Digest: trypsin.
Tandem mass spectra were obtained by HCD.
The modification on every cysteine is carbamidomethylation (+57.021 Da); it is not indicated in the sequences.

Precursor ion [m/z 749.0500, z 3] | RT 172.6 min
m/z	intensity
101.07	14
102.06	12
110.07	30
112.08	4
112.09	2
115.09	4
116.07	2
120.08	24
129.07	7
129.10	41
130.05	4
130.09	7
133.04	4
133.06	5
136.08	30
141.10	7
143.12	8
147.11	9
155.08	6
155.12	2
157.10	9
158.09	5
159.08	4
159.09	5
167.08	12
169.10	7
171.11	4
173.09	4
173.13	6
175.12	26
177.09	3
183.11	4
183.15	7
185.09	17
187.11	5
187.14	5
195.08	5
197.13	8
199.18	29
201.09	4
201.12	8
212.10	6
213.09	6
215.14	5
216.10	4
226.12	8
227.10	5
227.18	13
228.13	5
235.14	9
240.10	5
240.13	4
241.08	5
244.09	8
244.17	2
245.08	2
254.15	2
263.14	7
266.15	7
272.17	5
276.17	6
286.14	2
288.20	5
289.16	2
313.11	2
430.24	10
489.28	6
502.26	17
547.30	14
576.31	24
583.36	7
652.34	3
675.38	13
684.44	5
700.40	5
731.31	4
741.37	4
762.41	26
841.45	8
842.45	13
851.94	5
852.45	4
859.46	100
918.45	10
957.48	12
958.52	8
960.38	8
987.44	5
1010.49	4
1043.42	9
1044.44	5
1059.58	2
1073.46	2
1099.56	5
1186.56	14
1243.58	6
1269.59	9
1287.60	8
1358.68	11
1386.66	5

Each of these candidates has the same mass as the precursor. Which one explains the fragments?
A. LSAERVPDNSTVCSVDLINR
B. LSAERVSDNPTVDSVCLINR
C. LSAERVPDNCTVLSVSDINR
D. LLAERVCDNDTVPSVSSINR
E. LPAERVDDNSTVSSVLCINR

Final answer: D, LLAERVCDNDTVPSVSSINR. Matched b and y ions stand at 3 for A, 3 for B, 4 for C, 17 for D and 3 for E.

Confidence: 99%
Assignments:
859.46 → y8
199.18 → a2
175.12 → y1
762.41 → y7
576.31 → y5
1186.56 → b10
675.38 → y6
227.18 → b2
842.45 → b7
102.06 → imm E
957.48 → b8
1358.68 → a12
430.24 → y8++
1269.59 → b11-H2O
958.52 → y9
1287.60 → b11
841.45 → y8-H2O
583.36 → b5
489.28 → y4
158.09 → y1-NH3
1386.66 → b12
133.04 → imm C(cam)
112.09 → imm R-NH3
289.16 → y2
1059.58 → y10